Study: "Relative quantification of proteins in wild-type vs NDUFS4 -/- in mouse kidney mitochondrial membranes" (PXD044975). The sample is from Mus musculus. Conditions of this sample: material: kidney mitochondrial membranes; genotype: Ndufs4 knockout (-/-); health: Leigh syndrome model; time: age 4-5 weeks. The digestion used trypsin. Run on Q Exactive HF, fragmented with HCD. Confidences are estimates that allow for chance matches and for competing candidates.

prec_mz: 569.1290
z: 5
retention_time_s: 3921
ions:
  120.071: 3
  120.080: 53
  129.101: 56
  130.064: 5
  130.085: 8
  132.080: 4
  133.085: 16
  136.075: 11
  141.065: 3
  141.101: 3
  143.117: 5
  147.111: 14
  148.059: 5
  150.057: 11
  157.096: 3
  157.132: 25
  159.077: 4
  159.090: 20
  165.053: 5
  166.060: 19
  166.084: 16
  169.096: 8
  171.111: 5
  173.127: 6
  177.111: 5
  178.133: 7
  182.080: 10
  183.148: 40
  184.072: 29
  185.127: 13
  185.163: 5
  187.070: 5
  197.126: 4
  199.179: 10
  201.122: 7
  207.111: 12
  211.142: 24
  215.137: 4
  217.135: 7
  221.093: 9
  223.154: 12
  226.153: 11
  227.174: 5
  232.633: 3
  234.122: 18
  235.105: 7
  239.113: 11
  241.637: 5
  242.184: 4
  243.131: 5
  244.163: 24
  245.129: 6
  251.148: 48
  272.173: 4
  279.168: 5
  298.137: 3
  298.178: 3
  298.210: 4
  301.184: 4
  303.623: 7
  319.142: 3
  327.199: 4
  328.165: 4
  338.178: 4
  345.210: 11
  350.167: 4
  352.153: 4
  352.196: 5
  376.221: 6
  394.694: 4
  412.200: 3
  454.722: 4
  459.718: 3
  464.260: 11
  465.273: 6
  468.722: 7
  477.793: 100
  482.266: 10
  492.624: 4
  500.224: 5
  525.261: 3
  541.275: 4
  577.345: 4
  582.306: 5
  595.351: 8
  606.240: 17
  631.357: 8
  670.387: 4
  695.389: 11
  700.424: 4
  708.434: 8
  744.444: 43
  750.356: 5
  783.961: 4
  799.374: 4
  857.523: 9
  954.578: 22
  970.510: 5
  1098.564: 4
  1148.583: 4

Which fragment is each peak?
{"120.080": "immonium F", "129.101": "y1-H2O", "130.085": "y1-NH3", "147.111": "y1", "159.090": "immonium W", "223.154": "a2", "226.153": "y2-H2O", "232.633": "y4-H2O++", "234.122": "b4-H2O++", "241.637": "y4++", "244.163": "y2", "251.148": "b2", "298.178": "y5++", "327.199": "y3-H2O", "338.178": "b3", "345.210": "y3", "352.196": "int. IHT", "459.718": "b7-H2O++", "464.260": "y4-H2O", "468.722": "b7++", "482.266": "y4", "525.261": "b8++", "541.275": "y9-NH3++", "577.345": "y5-H2O", "595.351": "y5", "695.389": "b11++", "708.434": "y6", "750.356": "b6", "970.510": "y8", "1098.564": "y9", "1148.583": "b9"}

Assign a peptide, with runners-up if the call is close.
LHSFQHWLVKLIIKQMMLIHTPK
Chance of being right: 0.99

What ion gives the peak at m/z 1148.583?
The peak at m/z 1148.583 is the ion b9, which here means the first 9 residues (LHSFQHWLV), charge 1+.

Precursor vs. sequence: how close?
The expected m/z is 569.1288, making the error +0.4 ppm.